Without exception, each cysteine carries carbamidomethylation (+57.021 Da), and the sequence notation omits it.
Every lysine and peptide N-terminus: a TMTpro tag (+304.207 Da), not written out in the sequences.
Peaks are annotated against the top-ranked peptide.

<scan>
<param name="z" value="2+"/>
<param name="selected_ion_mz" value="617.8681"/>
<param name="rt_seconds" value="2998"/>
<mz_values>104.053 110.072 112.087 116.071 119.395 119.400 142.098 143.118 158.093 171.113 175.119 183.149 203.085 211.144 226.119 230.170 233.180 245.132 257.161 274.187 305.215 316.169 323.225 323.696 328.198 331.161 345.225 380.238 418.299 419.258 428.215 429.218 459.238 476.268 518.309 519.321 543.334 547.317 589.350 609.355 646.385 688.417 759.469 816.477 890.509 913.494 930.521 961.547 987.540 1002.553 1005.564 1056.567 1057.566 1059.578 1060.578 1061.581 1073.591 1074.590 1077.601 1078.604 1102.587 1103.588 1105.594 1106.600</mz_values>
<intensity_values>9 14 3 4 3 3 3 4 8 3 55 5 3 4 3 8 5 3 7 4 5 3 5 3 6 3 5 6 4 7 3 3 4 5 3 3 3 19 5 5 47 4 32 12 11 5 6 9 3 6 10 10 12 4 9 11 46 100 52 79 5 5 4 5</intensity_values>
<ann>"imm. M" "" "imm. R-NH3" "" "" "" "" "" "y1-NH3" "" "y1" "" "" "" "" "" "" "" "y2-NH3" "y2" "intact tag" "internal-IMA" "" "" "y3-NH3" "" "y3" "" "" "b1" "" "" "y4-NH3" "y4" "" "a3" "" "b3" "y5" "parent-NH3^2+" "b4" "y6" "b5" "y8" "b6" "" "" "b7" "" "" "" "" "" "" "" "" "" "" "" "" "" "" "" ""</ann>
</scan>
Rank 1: NGAVIMAVR
Reliability: almost certain, 98%
Molecular formula: C47[13C]7H96N14[15N]2O14S; Theoretical neutral mass: 1233.7188 Da; Matched intensity: 37%; Bonds covered: 7 of 8; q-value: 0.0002; Protein match: Peroxiredoxin-like 2A (PRXL2A, Q9BRX8); Organism: Homo sapiens; Order taken from the database: G2-A3

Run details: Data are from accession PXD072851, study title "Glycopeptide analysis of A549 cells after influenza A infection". Conditions of this sample: organism: Homo sapiens; influenza A virus; strain: A549; material: cells; fraction: F14. Digestion was done with trypsin. Fragment ions were generated by HCD.